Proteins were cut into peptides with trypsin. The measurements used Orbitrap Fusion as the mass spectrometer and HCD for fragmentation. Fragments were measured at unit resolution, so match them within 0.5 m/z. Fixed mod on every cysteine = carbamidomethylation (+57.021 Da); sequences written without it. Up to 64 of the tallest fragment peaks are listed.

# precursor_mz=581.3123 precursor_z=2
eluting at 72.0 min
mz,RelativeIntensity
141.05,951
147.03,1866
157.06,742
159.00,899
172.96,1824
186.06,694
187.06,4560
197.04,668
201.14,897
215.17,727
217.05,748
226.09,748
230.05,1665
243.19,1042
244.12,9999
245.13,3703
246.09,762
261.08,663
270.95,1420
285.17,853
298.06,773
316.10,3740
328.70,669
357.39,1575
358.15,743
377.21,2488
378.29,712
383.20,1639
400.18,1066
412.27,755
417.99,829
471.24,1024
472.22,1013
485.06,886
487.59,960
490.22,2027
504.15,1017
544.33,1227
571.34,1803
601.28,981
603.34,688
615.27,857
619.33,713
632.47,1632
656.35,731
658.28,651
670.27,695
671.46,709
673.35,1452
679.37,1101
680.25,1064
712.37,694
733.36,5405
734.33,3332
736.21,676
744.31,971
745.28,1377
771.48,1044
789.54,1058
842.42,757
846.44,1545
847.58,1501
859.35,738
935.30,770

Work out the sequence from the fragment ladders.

Precursor record: m/z 581.3123 | charge 2+ | neutral mass 1160.610 Da.

The y ions, taken from the C-terminus, build up from water plus a proton (19.018):
y1 147.03: +128.01 = K/Q
y2 244.12: +97.09 = P
y4 504.15: +260.03 = a mass that would fit E + M, or F + L/I, or L/I + M(+15.99), or P + Y
y5 632.47: +128.32 = K/Q
y6 733.36: +100.89 = T
y7 846.44: +113.08 = L/I
Final y -> MH+: 315.18 = a mass that would fit E + W

The b series goes from the N-terminus, and its starting value is a proton (1.007):
b ion 187.06: +186.05 = a mass that would fit W, or A + D, or E + G, or S + V
b ion 316.10: +129.04 = E
b ion 658.28: +342.18 = a mass that would fit R + W

These singly charged ions give only part of the sequence: (186.05 Da)ELT(K/Q)(260.03 Da)P(K/Q). Any L could be I.

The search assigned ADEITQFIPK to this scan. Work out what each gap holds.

The gap of 186.05 is AD, calculated 186.064.
The gap of 260.03 is FI, calculated 260.152.
The whole peptide comes to 1160.608 Da, against 1160.610 measured.

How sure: firm
Annotation: {"y1": 147.03, "y2": 244.12, "y4": 504.15, "y5": 632.47, "y6": 733.36, "y7": 846.44, "b2": 187.06, "b3": 316.10, "b6": 658.28, "y2-H2O": 226.09, "y5-NH3": 615.27, "b3-H2O": 298.06, "a2": 159.00, "y6 M+1": 734.33}